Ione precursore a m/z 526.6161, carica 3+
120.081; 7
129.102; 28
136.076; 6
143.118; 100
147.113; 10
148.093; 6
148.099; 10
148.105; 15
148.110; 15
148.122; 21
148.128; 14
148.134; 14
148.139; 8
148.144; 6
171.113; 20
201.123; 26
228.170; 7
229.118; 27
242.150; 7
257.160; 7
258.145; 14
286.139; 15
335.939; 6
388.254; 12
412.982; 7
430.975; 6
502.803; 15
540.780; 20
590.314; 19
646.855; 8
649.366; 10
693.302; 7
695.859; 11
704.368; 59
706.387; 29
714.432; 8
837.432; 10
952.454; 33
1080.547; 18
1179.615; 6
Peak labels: 120.081 immonium F, 129.102 y1-H2O, 143.118 a2, 147.113 y1, 171.113 b2, 201.123 ID-CO internal, 228.170 VK internal, 229.118 ID internal, 242.150 LQ internal, 257.160 y2-H2O, 258.145 a3, 286.139 b3, 388.254 y3, 540.780 y10++, 590.314 y11++, 646.855 y12++, 649.366 y6, 695.859 y13-NH3++, 704.368 y13++, 706.387 y7, 837.432 y8, 952.454 y9, 1080.547 y10, 1179.615 y11
Match: GIDIVKDMGGGFLQK
Reliability: confident, 99%
Molecular formula: C70H116N18O21S
Monoisotopic mass: 1576.8283 Da
Share of listed intensity explained: 76%
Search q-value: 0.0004
Taxon: Escherichia coli

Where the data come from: Material from Escherichia coli was analysed. Sample conditions: run type: fraction series; strain: K12; material: cells; treatment: photo-leucine labelling and in-cell UV crosslinking; dose: 0.75 mM photo-leucine; time: 22 h growth; medium: M9 minimal medium with 0.2% glucose; extract: membrane fraction, crosslinked peptides enriched by SCX and SEC; fraction: SCX20_SEC10. For digestion, trypsin was used. The instrument in this experiment was Orbitrap Fusion Lumos.